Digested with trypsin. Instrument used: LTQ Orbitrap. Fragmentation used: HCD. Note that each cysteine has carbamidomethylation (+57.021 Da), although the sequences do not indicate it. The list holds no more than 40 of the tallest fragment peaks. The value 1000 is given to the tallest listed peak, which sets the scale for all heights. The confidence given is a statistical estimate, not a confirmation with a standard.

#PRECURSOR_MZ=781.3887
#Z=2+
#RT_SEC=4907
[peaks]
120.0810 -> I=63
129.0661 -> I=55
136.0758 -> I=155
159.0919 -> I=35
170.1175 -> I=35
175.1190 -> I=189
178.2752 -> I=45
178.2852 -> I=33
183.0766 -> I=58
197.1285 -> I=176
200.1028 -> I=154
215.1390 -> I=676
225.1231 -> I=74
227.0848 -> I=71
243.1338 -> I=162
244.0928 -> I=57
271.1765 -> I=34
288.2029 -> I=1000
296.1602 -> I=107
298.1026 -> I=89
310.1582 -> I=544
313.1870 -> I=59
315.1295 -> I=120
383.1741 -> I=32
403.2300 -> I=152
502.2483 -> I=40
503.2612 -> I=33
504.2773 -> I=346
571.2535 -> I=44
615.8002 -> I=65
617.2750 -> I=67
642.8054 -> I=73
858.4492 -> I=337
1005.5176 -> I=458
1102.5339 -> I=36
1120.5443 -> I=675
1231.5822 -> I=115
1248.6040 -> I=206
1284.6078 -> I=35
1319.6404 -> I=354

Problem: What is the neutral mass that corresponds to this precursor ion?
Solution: Multiplying (m/z − 1.00728) by 2 gives a neutral mass of 1560.763 Da.

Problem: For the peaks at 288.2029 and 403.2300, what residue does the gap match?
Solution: Peak-to-peak difference 115.0271; matches aspartate (D), residue mass 115.0269.

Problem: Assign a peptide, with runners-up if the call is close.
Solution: EIAQDFK(bio)TDLR (prob. 90%)

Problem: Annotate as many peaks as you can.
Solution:
120.0810,immonium F
175.1190,y1
200.1028,int. AQ
215.1390,a2
225.1231,b2-H2O
243.1338,b2
244.0928,int. QD
271.1765,y2-NH3
288.2029,y2
296.1602,b3-H2O
313.1870,int. IAQ
315.1295,int. AQD
403.2300,y3
502.2483,int. FK(bio)
503.2612,y6 2+
504.2773,y4
571.2535,int. K(bio)TD
615.8002,y8-H2O 2+
617.2750,int. DFK(bio)
858.4492,y5
1005.5176,y6
1102.5339,y7-H2O
1120.5443,y7
1231.5822,y8-NH3
1248.6040,y8
1319.6404,y9

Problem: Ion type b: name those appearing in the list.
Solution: b2.